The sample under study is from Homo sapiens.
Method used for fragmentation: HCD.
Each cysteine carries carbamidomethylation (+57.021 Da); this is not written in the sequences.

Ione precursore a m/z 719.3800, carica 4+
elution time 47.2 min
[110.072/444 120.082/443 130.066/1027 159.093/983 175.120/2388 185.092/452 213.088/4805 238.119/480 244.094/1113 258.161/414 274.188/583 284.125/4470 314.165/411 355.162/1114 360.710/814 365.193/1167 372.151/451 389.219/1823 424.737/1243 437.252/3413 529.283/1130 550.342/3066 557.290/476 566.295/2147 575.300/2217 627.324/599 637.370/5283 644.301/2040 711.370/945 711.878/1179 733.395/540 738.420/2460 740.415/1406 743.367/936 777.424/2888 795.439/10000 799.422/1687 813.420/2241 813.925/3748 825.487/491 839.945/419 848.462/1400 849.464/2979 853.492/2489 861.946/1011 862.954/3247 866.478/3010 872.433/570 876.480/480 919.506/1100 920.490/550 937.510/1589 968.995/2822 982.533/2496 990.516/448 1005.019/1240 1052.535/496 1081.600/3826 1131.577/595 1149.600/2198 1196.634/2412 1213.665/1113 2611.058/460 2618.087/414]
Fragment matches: 175.12 y1, 274.19 y2, 437.25 y3, 550.34 y4, 637.37 y5, 738.42 y6, 795.44 y7, 866.48 y8, 937.51 y9, 1052.54 y10, 1149.60 y11, 575.30 y11++, 813.93 b12++, 1005.02 b16++, 813.42 b21+++, 360.71 y6-H2O++, 777.42 y7-H2O, 389.22 y7-H2O++, 848.46 y8-H2O, 424.74 y8-H2O++, 919.51 y9-H2O, 920.49 y9-NH3, 1131.58 y11-H2O, 566.30 y11-H2O++, 711.88 b11-H2O++, 185.09 internal PD-CO, 213.09 internal PD, 284.13 internal PDA, 355.16 internal PDAA, 529.28 internal KDWV, 159.09 imm W
Ranked matches: {"[Acetyl]-CIRRLIEVDKDWVPDAAGTSLYVR": "99%"}
Theoretical neutral mass: 2873.4858 Da; Explained intensity: 64%; Backbone bonds with an ion: 12 of 23; Organism: Homo sapiens; Neutral mass: 2873.491 Da; Stretches of unproven order: C1-W12